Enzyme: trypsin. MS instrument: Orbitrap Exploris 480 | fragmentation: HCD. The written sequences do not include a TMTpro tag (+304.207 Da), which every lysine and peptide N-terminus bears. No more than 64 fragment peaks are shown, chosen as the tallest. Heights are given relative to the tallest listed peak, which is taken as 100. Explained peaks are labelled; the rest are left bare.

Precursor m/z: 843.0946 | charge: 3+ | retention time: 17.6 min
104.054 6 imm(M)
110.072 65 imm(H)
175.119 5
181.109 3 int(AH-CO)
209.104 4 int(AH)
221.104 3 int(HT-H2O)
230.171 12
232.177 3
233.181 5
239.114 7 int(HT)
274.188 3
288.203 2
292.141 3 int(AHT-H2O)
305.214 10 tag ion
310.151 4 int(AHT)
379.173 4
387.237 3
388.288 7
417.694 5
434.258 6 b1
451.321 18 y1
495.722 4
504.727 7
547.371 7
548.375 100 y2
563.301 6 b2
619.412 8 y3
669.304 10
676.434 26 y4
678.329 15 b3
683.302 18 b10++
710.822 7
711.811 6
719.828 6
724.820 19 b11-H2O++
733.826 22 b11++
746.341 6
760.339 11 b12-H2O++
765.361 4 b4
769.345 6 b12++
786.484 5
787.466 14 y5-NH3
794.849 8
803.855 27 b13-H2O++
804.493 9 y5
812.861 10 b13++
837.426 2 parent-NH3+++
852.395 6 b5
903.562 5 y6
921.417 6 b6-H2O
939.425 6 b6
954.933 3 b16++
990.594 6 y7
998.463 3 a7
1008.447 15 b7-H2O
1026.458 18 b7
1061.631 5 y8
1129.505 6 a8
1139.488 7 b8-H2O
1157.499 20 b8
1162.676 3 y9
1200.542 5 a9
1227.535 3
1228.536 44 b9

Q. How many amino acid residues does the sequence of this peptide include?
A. 19 residues.

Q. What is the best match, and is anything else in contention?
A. EEDSSSSMAHTASVQGAPK
Probability: 99%

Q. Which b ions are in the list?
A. b1, b2, b3, b4, b5, b6, b7, b8, b9, b10, b11, b12, b13 and b16.

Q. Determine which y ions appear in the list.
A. y1, y2, y3, y4, y5, y6, y7, y8 and y9.

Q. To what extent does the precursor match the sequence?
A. Against the calculated m/z of 843.0912, the error is +4.1 ppm.

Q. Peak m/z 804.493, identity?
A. For m/z 804.493, the assignment is y5: the last 5 residues (QGAPK), charge 1+.